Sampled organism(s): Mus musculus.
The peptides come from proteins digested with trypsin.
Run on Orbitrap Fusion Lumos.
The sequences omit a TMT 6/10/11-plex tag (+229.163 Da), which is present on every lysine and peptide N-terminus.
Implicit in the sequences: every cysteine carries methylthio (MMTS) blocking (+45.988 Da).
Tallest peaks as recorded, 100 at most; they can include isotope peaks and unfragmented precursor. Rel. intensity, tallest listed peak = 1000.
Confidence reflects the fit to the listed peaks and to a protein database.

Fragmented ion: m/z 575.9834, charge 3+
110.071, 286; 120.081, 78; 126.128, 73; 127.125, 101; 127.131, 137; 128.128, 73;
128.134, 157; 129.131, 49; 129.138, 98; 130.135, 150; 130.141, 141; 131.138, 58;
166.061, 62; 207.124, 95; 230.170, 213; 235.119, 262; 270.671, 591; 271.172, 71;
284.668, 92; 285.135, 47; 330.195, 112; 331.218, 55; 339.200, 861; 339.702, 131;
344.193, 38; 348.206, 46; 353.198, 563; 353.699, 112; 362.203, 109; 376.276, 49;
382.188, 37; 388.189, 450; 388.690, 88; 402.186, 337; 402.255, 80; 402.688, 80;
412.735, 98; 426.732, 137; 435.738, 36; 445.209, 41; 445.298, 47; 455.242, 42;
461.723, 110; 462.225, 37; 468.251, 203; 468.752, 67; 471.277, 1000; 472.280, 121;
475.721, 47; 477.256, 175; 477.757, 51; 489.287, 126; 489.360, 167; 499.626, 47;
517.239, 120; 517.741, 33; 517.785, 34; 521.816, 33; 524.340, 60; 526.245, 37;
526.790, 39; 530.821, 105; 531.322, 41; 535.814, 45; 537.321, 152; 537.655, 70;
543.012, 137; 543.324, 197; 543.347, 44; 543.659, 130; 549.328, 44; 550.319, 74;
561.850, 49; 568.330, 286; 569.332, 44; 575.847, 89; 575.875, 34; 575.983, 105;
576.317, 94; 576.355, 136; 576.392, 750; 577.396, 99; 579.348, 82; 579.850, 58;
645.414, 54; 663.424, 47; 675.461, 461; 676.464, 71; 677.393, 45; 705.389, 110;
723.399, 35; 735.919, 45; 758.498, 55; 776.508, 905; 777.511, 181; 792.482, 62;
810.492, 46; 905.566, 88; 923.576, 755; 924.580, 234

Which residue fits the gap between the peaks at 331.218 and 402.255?
The spacing comes out at 71.037. That corresponds to alanine (A), residue mass 71.037.

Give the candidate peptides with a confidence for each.
TAS[Phospho]PHFTVSKI
Certainty: very strong, 99%
Also possible: none

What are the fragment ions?
imm. H (110.071), imm. F (120.081), reporter ion (126.128), reporter ion (127.125), reporter ion (127.131), reporter ion (128.128), reporter ion (128.134), reporter ion (129.131), reporter ion (129.138), reporter ion (130.135), reporter ion (130.141), reporter ion (131.138), PH-CO internal (207.124), cleaved tag (230.170), PH internal (235.119), HF internal (285.135), b1 (331.218), b5-H3PO4++ (353.198), b5-H3PO4++ isotope (353.699), PHF internal (382.188), b5++ (402.186), b2 (402.255), b5++ isotope (402.688), b6-H3PO4++ (426.732), SK internal (445.298), b3-H3PO4 (471.277), b3-H3PO4 isotope (472.280), b6++ (475.721), b7-H3PO4++ (477.256), b7-H3PO4++ isotope (477.757), y2 (489.360), b7-H2O++ (517.239), b7-H2O++ isotope (517.741), y7-H2O++ (521.816), b7++ (526.245), b8-H3PO4++ (526.790), y7++ (530.821), y7++ isotope (531.322), precursor-H3PO4+++ (543.324), precursor-H3PO4+++ isotope (543.659), b4-H3PO4 (568.330), b4-H3PO4 isotope (569.332), precursor+++ (575.983), precursor+++ isotope (576.317), y8++ (579.348), y8++ isotope (579.850), TVSK internal (645.414), y4 (675.461), y4 isotope (676.464), b5-H3PO4 (705.389), y5-H2O (758.498), y5 (776.508), y5 isotope (777.511), y6-H2O (905.566), y6 (923.576), y6 isotope (924.580)

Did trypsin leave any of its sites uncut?
The number of missed sites is 1: after K10.

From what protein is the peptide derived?
Titin (Ttn, A2ASS6), residues 812 to 822.

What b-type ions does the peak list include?
b1, b2, b5, b6 and b7.

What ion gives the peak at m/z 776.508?
The peak at m/z 776.508 is the ion y5, which here means the last 5 residues (TVSKI), charge 1+.